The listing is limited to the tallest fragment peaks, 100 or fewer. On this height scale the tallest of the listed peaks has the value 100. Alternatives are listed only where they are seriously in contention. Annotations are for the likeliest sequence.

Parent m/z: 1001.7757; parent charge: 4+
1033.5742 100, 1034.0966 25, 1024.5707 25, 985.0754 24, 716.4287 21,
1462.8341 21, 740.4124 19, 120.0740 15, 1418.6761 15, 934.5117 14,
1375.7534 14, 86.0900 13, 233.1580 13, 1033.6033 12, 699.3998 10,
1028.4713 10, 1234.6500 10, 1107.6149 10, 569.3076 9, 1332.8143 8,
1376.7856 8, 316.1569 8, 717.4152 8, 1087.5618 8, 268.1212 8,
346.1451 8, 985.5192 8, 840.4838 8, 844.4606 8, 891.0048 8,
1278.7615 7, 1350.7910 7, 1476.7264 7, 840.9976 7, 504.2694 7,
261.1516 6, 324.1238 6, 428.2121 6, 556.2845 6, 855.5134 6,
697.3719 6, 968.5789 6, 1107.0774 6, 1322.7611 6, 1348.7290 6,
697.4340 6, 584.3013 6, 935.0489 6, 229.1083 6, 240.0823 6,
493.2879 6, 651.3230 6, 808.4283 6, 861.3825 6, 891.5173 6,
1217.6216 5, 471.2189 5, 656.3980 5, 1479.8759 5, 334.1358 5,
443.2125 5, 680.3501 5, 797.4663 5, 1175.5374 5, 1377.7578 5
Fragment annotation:
ion	m/z
b5	651.32
y6-NH3	699.40
y6	716.43
y12++	740.41
y14++	840.48
y15++	891.00
y16++	934.51
y8-NH3	968.58
y18-H2O++	1024.57
y18++	1033.57
y19++	1107.08
y11-NH3	1375.75
b12	1476.73
Potential peptides:
1) LFDQFFGEHLLESDLFPTSTSLSPFYLRPPSFLR [0.60]
Neutral mass: 4003.074 Da

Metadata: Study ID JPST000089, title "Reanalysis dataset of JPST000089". The sample was sourced from Homo sapiens. Conditions of this sample: strain: TIG-120; material: dermal fibroblast cells. Digestion protease: trypsin. Analysis was carried out on TripleTOF 5600.